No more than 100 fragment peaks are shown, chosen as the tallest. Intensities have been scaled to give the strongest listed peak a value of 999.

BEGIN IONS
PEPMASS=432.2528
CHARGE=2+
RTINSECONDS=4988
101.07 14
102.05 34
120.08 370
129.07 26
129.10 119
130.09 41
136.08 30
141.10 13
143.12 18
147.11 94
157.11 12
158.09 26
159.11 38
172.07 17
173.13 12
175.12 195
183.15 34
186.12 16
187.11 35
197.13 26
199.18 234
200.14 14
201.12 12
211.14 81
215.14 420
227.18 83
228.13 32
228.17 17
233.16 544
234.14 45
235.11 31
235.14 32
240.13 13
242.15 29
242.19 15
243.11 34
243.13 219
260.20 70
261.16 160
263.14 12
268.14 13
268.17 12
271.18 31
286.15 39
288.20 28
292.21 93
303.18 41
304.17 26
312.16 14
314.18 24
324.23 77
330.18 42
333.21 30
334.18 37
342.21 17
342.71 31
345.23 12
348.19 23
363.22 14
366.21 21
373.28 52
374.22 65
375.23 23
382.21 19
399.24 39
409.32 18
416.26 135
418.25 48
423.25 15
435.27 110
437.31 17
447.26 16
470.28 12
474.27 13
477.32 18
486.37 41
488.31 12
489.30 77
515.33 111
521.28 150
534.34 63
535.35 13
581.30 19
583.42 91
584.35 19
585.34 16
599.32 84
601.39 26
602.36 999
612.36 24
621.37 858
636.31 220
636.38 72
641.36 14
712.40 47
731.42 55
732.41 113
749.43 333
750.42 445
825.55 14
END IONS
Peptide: IESVFLR - 0.99
PTMs: none
Chemical formula: C40H66N10O11
Calculated monoisotopic mass: 862.4913 Da
Mass error: -0.2 ppm
Explained intensity: 36%
Backbone bonds with an ion: 6 of 6
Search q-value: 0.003
Taxon: Enterocloster citroniae
Residues the ladder does not order: none
Fragment assignments: imm(E) = 102.05 | imm(F) = 120.08 | y1-H2O = 157.11 | y1-NH3 = 158.09 | y1 = 175.12 | a2 = 215.14 | b2 = 243.13 | y2-NH3 = 271.18 | y2 = 288.20 | b3-H2O = 312.16 | int. SVF = 334.18 | y3-NH3 = 418.25 | y3 = 435.27 | int. SVFL = 447.26 | y4 = 534.34 | y5 = 621.37 | y6-H2O = 732.41 | y6 = 750.42
Probably mixed in: AGNVKELPLIIK, charge 3, m/z 432.27; its peaks: b2 = 129.07 | y1 = 147.11 | b3 = 243.11 | y2 = 260.20 | y3 = 373.28 | b5 = 470.28 | y4 = 486.37 | y5 = 583.42 | b6 = 599.32 | b7 = 712.40 | y7 = 825.55

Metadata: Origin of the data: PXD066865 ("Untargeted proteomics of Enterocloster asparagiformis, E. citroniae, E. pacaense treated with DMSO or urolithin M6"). Anaerobic cultures treated 4 h with 50 µM urolithin M6 or DMSO; cells pelleted, PBS-washed, sonicated in Tris/NaCl lysis buffer with protease inhibitors; soluble proteins analysed by untargeted LC-MS/MS on an Orbitrap Fusion. The protein sample was treated with trypsin for digestion. MS used: Orbitrap Fusion.